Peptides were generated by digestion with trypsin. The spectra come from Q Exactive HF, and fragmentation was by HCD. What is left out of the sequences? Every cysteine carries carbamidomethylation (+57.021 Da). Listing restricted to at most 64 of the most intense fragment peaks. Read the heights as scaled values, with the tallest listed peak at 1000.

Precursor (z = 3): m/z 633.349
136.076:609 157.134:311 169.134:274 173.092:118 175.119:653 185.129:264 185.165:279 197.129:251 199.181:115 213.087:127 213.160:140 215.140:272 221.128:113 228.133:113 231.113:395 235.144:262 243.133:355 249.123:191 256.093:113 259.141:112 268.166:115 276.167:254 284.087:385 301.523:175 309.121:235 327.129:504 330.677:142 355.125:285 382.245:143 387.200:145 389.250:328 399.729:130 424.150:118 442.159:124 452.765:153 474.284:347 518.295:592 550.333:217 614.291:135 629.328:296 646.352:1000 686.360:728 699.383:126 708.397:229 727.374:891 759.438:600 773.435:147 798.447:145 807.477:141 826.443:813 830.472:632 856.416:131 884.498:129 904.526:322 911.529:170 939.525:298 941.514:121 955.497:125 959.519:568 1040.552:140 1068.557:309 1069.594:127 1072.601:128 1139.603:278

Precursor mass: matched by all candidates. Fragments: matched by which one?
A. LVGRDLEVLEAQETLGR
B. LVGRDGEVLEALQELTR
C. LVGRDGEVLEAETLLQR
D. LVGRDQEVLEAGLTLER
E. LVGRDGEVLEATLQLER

Option B. Matched b and y ion counts: 2 for A, 14 for B, 12 for C, 5 for D and 11 for E.

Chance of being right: 99%
Peak identities: y5+ (646.352), b7+ (727.374), b8+ (826.443), y1+ (175.119), y7+ (830.472), y6+ (759.438), y4+ (518.295), y8+ (959.519), int. LE (243.133), y3+ (389.250), int. AL-CO (157.134), b9+ (939.525), y5-NH3+ (629.328), a2+ (185.165), b11+ (1139.603), int. LT (215.140), int. AL (185.129), y2+ (276.167), int. LT-H2O (197.129), a9+ (911.529), a8+ (798.447), b2+ (213.160), y9+ (1072.601), a7+ (699.383), y8-H2O+ (941.514), y2-NH3+ (259.141)